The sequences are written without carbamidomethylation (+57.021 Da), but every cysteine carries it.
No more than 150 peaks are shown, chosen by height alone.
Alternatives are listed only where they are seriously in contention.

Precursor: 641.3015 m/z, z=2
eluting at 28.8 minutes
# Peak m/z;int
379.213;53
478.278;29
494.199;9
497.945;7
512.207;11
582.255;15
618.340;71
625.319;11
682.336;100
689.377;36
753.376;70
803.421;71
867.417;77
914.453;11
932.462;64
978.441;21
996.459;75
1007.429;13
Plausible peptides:
1. EGVENAGM(ox)VGFR: 99%
Modified residues: oxidation on M8; Share of listed intensity explained: 95%; Cleavages seen: 7 of 11; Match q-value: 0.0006; Neutral mass: 1280.588 Da; Stretches of unproven order: E1-V3, G10-R12
What each peak is:
mz,ion
379.213,y3
478.278,y4
625.319,y5
682.336,y6
753.376,y7
867.417,y8
996.459,y9
618.340,y6-CH4SO
689.377,y7-CH4SO
803.421,y8-CH4SO
932.462,y9-CH4SO
978.441,y9-H2O
512.207,b5-NH3
582.255,b6-H2O

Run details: In terms of species, the sample is from Arabidopsis thaliana. Sample details: strain: Col-0; time: 2.5 weeks growth; medium: soil, 16 hour photoperiod. Protein digestion was performed with trypsin. Acquisition was done on Q Exactive.